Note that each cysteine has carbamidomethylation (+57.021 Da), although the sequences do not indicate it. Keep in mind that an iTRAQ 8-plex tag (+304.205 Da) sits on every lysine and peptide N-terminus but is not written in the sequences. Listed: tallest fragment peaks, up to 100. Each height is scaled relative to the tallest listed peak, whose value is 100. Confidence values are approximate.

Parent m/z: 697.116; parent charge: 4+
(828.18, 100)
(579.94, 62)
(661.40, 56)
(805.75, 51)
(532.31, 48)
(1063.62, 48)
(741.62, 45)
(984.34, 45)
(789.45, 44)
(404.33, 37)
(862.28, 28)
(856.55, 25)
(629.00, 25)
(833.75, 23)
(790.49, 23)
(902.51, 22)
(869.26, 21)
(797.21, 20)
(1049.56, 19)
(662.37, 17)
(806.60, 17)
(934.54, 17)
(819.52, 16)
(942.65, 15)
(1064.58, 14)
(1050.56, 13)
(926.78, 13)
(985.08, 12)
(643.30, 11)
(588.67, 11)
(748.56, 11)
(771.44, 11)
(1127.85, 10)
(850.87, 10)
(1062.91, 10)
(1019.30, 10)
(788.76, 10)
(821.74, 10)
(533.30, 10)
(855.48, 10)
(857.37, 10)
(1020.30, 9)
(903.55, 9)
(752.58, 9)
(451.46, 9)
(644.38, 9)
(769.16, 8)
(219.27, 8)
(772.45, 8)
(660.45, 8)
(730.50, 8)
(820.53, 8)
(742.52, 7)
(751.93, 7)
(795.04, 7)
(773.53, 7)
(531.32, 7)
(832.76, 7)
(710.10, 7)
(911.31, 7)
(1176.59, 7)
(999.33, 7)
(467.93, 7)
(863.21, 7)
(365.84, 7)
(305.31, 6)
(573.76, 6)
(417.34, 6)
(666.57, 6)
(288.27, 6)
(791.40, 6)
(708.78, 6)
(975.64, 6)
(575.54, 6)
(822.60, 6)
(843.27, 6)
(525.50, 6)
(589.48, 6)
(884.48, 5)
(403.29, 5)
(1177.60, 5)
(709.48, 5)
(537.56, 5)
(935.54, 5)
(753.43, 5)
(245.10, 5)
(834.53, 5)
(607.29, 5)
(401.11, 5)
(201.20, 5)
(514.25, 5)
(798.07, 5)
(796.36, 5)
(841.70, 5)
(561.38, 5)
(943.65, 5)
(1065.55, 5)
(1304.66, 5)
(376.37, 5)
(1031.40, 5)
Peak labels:
288.27: y2 +LR
417.34: y3 +E
532.31: y4 +D
789.45: y6 +QE
902.51: y7 +L
1049.56: y8 +M[+15.9949]
741.62: y9^2+ +K
805.75: y10^2+ +Q
862.28: y11^2+ +L
926.78: y12^2+ +E
984.34: y13^2+ +D
404.33: b1 +V
748.56: b4 +QES
819.52: b5 +A
934.54: b6 +D
1176.59: b8 +EL
1304.66: b9 +Q
869.26: b10^2+ +K
942.65: b11^2+ +M[+15.9949]
999.33: b12^2+ +L
771.44: y6-H2O
884.48: y7-H2O
730.50: b4-H2O
376.37: a1
661.40: y5 or b3
1062.91: y15^2+ or b13^2+
1127.85: y16^2+ or b14^2+
533.30: y4 isotope
790.49: y6 isotope
820.53: b5 isotope
903.55: y7 isotope
935.54: b6 isotope
1050.56: y8 isotope
1177.60: b8 isotope
Candidates: {"VQESADELQKM[+15.9949]LQEDELR": 0.99}
PTMs: oxidation on M11
Molecular formula: C103[13C]14H197N31[15N]2O42S
Theoretical neutral mass: 2784.4425 Da
Intensity explained: 46%
Backbone bonds with an ion: 13 of 17
Protein match: ADP-ribosylation factor 5 (Arf5, P84083)
Measured neutral mass: 2784.435 Da
Order not shown by the fragments: Q2-S4, Q13-E14, L17-R18

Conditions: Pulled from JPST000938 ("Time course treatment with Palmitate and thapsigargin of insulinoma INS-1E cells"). organism=Rattus rattus. Digested with trypsin. Acquisition details: instrument LTQ Orbitrap Velos, fragmentation CID. Fragment tolerance: 0.5 m/z.